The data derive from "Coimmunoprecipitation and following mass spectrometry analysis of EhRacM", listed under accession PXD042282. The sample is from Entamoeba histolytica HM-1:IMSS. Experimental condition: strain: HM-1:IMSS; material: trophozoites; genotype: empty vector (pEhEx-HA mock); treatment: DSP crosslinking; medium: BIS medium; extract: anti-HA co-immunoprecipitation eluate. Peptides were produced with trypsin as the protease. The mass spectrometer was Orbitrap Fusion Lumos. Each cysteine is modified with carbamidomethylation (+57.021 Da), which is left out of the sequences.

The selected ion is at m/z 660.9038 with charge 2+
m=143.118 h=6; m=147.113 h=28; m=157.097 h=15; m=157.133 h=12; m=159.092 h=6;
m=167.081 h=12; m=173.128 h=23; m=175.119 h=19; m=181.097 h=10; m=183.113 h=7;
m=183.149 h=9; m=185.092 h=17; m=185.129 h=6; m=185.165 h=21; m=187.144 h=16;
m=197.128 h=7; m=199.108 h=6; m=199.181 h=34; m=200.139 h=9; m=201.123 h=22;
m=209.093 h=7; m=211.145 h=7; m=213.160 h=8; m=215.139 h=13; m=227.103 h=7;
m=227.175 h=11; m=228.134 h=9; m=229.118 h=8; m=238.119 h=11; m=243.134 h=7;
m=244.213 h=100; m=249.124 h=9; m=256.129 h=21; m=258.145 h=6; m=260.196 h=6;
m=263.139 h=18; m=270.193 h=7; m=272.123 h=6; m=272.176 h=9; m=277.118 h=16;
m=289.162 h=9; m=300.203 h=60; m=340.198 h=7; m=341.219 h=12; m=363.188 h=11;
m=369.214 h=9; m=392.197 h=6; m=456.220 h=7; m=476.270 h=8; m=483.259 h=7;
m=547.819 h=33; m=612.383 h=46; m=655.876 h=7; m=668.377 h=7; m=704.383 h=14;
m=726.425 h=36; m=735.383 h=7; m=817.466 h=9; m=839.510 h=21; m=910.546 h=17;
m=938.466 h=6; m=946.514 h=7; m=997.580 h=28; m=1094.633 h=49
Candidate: ILPSAINPLIGGR (prob. 99%)
Theoretical neutral mass: 1319.7925 Da | Mass error: +0.4 ppm | Explained intensity: 38% | Bonds covered: 8 of 12 | Species: Entamoeba histolytica | Residues the ladder does not order: P8-I10
Labelled peaks:
y1	175.119
a2	199.181
b2	227.175
internal-IGG	228.134
internal-PSA-H2O	238.119
internal-PSA	256.129
y3	289.162
internal-LIGG	341.219
internal-LPSA	369.214
internal-PSAIN	483.259
y11 2+	547.819
y6	612.383
y7	726.425
y8	839.510
y9	910.546
y10	997.580
y11	1094.633